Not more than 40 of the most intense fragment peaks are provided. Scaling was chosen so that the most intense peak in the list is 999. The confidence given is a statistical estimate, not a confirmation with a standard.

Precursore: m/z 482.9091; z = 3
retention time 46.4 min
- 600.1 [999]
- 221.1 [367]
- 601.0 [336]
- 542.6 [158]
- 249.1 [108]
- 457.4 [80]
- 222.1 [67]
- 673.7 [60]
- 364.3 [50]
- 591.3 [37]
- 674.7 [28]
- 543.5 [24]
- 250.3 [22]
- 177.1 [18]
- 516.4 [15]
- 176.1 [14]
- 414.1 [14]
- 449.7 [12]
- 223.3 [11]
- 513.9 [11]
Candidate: TFDGLSYRFQGR - 0.99
Mods: none | Cleavages seen: 4 of 11 | Observed mass: 1445.705 Da | Stretches of unproven order: G4-L5, S6-R12
Identified fragments:
600.1  y10++
221.1  a2+
542.6  y9++
249.1  b2+
457.4  y7++
673.7  y11++
364.3  b3+

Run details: Sample from Sus scrofa domesticus. Conditions of this sample: strain: Pietrain; material: epididymal spermatozoa; health: mature fertile; fraction: gel band 15; extract: SDS extraction, SDS-PAGE in-gel tryptic digest. Cleaved with trypsin. Mass spectrometer LTQ Orbitrap Velos, fragmentation CID. Fragment m/z values are accurate only to about 0.5.